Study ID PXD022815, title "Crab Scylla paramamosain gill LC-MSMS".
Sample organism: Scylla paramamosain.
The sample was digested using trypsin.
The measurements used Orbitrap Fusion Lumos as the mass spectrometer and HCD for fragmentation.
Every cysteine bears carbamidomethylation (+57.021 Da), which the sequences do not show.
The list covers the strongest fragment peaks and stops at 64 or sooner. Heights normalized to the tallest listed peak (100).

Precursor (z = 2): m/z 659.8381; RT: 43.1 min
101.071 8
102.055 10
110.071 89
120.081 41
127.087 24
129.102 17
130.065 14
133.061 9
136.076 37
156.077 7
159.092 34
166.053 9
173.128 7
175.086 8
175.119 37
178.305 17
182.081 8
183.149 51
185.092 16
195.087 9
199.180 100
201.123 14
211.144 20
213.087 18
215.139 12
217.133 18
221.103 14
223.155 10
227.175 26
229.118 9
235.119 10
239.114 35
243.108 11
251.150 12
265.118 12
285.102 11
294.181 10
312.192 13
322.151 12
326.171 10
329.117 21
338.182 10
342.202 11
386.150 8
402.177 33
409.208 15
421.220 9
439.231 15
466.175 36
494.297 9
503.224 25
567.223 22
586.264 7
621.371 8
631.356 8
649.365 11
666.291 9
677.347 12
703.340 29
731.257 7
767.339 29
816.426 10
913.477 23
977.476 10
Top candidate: LLDPITVTHM(ox)Y [0.99]
Modified residues: oxidation on M10
Chemical formula: C60H95N13O18S
Calculated monoisotopic mass: 1317.6639 Da
Precursor error: -1.7 ppm
Share of listed intensity explained: 50%
Cleavages seen: 8 of 10
Protein: Proteasome subunit alpha type (O3P69_001836, A0AAW0V037)
Location: 60-70
Protein's organism: Scylla paramamosain
Termini: one end was not made by the enzyme
What each peak is:
imm H: 110.07
imm Y: 136.08
y1: 182.08
a2: 199.18
b2: 227.18
y2-64: 265.12
internal PIT-18: 294.18
internal PIT: 312.19
internal LDP: 326.17
y2: 329.12
internal VTH: 338.18
b3: 342.20
internal THM(ox): 386.15
y3-64: 402.18
internal TVTH: 439.23
y3: 466.18
y4-64: 503.22
y4: 567.22
internal PITVTH: 649.37
y5: 666.29
y6-64: 703.34
y6: 767.34
y7-64: 816.43
y8-64: 913.48
y8: 977.48